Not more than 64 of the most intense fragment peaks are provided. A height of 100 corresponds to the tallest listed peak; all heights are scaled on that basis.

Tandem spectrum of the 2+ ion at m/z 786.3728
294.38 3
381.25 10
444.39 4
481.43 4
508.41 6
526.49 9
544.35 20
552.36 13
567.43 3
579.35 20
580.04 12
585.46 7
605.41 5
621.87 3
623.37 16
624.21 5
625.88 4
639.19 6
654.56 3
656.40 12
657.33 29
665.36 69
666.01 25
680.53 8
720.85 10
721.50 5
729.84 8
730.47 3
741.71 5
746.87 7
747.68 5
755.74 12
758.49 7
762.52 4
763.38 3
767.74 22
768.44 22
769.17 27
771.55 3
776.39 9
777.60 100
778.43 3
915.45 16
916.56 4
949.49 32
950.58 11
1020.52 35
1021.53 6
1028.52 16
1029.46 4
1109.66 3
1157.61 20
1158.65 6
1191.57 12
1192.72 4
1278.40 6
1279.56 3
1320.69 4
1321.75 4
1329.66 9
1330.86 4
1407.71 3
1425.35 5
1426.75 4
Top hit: LEGDHAYEIYSFK 0.99
Elemental formula: C73H102N16O23; Share of listed intensity explained: 68%; Cleavages seen: 8 of 12; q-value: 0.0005; Order not shown by the fragments: G3-D4, Y7-E8, S11-K13
Peak identities:
mz,ion
381.25,y3
544.35,y4
657.33,y5
949.49,y7
1020.52,y8
1157.61,y9
579.35,y9(2+)
1329.66,y11
665.36,y11(2+)
729.84,y12(2+)
552.36,b5
623.37,b6
915.45,b8
1028.52,b9
1191.57,b10
656.40,y11-H2O(2+)
720.85,y12-H2O(2+)
605.41,b6-H2O
1407.71,b12-H2O
768.44,y6-H2O or b7-H2O
777.60,precursor-H2O(2+)
624.21,b6 13C
916.56,b8 13C
950.58,y7 13C
1021.53,y8 13C
1029.46,b9 13C
1158.65,y9 13C
1192.72,b10 13C

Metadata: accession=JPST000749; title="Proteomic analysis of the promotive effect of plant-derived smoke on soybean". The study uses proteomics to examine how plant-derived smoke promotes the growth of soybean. The sample: organism: Glycine max (soybean). Digestion of the proteins employed trypsin. Mass spectrometer: LTQ Orbitrap. Fragment tolerance: 0.5 m/z.